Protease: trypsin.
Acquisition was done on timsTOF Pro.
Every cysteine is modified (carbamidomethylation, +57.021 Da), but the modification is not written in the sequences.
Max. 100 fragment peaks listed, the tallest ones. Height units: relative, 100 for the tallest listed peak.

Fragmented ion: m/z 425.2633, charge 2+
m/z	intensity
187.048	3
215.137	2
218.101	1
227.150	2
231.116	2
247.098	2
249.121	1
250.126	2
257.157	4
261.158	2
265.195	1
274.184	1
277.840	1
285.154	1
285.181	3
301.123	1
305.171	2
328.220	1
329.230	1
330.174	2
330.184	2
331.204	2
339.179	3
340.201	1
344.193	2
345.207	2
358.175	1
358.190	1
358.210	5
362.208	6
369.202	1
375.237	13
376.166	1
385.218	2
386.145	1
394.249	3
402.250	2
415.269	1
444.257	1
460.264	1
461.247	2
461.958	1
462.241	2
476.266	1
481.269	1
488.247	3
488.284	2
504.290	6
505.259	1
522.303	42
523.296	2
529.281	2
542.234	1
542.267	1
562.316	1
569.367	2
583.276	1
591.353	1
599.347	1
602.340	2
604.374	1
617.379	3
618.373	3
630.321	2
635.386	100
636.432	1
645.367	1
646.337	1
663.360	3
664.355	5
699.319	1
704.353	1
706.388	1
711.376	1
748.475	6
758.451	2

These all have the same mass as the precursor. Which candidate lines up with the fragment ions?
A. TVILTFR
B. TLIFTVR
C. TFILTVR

The answer is B. Matches (b and y ions) = 1 for A, 7 for B and 5 for C.

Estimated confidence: 99%
Marked peaks: {"215.137": "b2", "249.121": "internal FT", "257.157": "y2-NH3", "261.158": "internal IF", "274.184": "y2", "328.220": "b3", "344.193": "internal IFT-H2O", "358.210": "y3-NH3", "362.208": "internal IFT", "375.237": "y3", "504.290": "y4-H2O", "522.303": "y4", "617.379": "y5-H2O", "635.386": "y5", "748.475": "y6"}